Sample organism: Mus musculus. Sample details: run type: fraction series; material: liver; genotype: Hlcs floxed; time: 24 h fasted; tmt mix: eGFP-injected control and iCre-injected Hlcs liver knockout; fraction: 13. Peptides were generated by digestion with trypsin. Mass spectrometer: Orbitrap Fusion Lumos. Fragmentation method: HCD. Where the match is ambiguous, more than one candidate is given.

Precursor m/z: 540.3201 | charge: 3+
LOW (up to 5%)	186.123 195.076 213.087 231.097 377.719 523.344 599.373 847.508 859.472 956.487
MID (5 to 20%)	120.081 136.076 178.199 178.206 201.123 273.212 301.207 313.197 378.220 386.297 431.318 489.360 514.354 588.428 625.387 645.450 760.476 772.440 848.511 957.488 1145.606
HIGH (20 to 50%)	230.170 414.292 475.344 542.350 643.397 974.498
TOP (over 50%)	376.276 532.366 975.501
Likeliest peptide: (tmt)-AIQTESDLGVK(tmt)
Chance of being right: 0.99
Theoretical neutral mass: 1617.9343 Da | Error: +2.6 ppm | Species: Mus musculus | Order taken from the database: none
Interpreted peaks: 213.087 -> internal-TE-H2O | 230.170 -> tag ion | 231.097 -> internal-TE | 273.212 -> a1 | 301.207 -> b1 | 376.276 -> y1 | 386.297 -> a2 | 414.292 -> b2 | 475.344 -> y2 | 514.354 -> a3 | 532.366 -> y3 | 542.350 -> b3 | 625.387 -> b4-H2O | 643.397 -> b4 | 645.450 -> y4 | 760.476 -> y5 | 772.440 -> b5 | 847.508 -> y6 | 859.472 -> b6 | 956.487 -> b7-H2O | 974.498 -> b7